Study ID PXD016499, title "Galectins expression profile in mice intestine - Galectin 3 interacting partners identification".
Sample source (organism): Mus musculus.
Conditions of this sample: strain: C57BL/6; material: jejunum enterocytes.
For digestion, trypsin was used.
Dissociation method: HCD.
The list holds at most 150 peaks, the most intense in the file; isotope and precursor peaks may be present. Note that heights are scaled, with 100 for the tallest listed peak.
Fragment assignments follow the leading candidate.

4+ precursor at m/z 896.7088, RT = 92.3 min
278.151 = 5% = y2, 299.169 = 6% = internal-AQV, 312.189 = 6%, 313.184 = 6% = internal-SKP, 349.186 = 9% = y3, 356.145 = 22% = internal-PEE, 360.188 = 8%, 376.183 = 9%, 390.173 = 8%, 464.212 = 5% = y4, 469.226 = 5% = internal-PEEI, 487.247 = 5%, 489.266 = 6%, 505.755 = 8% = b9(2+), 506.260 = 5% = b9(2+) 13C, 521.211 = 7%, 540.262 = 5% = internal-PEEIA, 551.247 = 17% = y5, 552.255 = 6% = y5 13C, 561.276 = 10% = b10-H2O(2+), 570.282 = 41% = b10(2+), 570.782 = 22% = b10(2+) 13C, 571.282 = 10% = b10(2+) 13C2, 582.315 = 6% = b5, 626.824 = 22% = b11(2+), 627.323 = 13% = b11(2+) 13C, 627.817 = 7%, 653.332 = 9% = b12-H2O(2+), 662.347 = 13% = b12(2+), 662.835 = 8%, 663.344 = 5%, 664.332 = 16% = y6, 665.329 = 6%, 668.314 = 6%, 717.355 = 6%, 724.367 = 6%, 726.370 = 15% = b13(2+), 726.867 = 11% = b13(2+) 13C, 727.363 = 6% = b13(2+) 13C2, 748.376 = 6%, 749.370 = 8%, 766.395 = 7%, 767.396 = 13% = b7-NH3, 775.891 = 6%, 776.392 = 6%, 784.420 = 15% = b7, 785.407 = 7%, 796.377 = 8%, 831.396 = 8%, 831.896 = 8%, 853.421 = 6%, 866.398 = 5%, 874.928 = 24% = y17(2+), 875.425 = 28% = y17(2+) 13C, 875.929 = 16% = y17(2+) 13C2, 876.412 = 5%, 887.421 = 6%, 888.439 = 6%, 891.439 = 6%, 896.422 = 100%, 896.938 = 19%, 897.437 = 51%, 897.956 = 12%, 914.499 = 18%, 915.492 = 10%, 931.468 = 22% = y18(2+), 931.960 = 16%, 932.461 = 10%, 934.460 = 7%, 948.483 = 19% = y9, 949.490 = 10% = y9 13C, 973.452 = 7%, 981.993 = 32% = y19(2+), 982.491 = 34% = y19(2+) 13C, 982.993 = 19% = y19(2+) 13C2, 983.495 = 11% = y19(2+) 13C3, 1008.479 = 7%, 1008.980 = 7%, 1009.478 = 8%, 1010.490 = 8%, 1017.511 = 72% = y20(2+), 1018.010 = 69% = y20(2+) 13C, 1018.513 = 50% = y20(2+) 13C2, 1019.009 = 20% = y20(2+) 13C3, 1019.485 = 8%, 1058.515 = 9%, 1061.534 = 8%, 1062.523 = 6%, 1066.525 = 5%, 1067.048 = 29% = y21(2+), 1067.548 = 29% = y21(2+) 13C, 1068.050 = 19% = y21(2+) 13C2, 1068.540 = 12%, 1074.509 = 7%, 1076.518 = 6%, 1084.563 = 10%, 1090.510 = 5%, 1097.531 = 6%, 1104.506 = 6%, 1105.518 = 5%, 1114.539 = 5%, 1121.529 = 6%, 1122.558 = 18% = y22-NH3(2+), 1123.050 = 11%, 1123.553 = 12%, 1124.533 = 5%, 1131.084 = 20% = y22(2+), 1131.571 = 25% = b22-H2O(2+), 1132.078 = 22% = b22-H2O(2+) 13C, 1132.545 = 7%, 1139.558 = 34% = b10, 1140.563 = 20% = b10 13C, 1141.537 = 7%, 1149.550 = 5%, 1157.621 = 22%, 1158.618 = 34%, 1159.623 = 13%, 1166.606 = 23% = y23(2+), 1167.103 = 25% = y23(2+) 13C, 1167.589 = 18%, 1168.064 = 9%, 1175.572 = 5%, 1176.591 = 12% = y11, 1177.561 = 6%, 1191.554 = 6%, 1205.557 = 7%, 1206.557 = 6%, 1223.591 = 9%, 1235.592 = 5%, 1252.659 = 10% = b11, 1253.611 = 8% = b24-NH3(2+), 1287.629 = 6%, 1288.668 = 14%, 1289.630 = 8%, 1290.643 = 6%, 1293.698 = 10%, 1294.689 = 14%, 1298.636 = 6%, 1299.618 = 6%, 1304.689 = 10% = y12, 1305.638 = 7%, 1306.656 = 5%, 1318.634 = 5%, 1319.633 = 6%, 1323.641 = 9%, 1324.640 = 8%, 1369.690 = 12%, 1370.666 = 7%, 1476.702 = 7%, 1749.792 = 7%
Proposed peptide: (ac)-QSKPVTTPEEIAQVATISANGDKDIGNIISDAMK
Confidence: likely, 65%
Also possible: something else - long shot, 35%
Precursor neutral mass: 3582.806 Da